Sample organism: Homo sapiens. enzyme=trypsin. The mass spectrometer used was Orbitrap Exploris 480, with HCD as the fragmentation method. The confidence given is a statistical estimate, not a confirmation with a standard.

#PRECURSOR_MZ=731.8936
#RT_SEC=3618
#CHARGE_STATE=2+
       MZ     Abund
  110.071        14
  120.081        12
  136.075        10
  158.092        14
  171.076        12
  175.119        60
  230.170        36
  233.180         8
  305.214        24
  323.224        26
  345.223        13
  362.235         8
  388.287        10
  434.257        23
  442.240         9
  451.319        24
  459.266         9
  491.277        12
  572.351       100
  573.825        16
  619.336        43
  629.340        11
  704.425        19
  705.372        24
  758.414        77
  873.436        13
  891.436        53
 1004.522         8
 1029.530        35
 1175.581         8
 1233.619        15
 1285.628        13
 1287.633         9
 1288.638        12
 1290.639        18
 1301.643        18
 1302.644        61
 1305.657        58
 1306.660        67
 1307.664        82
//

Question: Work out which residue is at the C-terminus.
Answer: Arginine, symbol R.

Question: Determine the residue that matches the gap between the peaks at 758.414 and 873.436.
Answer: The gap comes to 115.022. The residue that fits is aspartate (D), residue mass 115.027.

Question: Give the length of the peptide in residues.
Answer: Its length is 11 residues.

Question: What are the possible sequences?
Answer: {"(tmtpro)-Q(deam)GVDADINGLR": "very strong"}

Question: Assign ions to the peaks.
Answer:
m/z 158.092: y(1)-NH3
m/z 175.119: y(1)
m/z 305.214: tag ion
m/z 345.223: y(3)
m/z 434.257: b(1)
m/z 442.240: y(4)-NH3
m/z 459.266: y(4)
m/z 491.277: b(2)
m/z 572.351: y(5)
m/z 705.372: b(4)
m/z 758.414: y(7)
m/z 873.436: y(8)
m/z 891.436: b(6)
m/z 1004.522: b(7)
m/z 1029.530: y(10)
m/z 1175.581: b(9)

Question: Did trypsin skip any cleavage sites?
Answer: None were missed.

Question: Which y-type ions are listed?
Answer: y1, y3, y4, y5, y7, y8 and y10.